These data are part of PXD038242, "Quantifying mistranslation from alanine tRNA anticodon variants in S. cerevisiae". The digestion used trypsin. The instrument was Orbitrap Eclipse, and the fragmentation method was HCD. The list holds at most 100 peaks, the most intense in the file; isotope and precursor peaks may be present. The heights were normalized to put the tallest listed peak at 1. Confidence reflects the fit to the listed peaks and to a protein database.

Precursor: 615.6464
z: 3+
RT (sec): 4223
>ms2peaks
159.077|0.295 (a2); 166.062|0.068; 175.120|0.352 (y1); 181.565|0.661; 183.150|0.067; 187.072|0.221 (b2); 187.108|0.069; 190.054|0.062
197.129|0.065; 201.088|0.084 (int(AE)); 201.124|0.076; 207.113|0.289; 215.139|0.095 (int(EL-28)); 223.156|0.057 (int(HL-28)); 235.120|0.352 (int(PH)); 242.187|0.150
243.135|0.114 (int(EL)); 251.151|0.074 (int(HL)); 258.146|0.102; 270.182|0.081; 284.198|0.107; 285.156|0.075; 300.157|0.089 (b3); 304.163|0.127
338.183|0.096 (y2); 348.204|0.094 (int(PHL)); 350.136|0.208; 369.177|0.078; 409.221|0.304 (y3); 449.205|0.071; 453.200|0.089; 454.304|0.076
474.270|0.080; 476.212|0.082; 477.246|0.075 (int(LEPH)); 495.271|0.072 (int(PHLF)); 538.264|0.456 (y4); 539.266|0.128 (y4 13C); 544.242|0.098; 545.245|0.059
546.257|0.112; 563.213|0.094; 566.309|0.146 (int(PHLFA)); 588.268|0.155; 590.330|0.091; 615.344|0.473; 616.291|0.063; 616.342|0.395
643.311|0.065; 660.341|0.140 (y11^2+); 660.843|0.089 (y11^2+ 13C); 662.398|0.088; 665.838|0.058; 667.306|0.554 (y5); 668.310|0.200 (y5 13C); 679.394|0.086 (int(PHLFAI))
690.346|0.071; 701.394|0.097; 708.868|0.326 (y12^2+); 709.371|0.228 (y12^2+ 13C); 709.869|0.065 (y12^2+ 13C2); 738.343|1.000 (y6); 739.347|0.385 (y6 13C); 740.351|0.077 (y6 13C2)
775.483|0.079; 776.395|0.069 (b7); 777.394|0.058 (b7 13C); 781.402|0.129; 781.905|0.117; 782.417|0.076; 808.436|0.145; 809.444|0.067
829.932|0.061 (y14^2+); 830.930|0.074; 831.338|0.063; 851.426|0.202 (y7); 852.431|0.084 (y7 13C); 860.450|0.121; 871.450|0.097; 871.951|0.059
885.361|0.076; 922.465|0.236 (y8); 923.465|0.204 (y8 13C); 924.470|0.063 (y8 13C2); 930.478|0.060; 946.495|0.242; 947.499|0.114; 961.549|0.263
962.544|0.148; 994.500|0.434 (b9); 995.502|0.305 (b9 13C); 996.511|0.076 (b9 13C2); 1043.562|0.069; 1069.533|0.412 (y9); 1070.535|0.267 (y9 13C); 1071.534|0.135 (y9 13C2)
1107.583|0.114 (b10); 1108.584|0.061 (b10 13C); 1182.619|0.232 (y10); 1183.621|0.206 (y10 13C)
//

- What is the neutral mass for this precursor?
  1843.917 Da. Working: subtract the proton mass 1.00728 from the m/z, then multiply by 3.

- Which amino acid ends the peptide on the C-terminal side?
  Arginine, i.e. R.

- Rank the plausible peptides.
  GELEPHLFAIAEEAYR, very strong, 99%

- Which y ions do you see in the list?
  y1, y2, y3, y4, y5, y6, y7, y8, y9, y10, y11, y12 and y14.